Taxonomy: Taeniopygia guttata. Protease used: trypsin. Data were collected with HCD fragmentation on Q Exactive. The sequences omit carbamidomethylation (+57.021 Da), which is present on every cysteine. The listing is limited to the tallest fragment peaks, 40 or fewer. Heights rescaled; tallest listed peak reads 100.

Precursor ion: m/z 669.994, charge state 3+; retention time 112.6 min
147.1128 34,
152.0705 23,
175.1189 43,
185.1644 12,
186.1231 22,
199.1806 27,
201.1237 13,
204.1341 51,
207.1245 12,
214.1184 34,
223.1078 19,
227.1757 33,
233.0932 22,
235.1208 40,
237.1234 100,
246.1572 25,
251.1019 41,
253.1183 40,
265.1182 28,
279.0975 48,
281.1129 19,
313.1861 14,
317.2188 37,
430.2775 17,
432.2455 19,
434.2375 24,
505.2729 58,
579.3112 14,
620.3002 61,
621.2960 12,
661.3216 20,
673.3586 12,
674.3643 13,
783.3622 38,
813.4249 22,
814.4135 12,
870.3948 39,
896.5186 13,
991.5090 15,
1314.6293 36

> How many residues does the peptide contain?
Length: 18 residues.

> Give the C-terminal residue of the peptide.
R (arginine).

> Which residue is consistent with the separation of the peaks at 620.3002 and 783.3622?
The gap amounts to 163.0620; the matching residue is tyrosine (Y) at residue mass 163.0633.

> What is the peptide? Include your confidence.
#1 YDSSLKPLSFSYDASTAR (confidence 0.99)

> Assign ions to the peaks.
175.1189 = y1, 246.1572 = y2, 251.1019 = a2, 279.0975 = b2, 434.2375 = y4, 505.2729 = y5, 620.3002 = y6, 783.3622 = y7, 870.3948 = y8, 991.5090 = b9, 1314.6293 = y12

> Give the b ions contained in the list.
b2 and b9.

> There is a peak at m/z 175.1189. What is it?
m/z 175.1189 = y1; the last residue (R), charge 1+.

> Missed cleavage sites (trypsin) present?
Missed cleavages: none.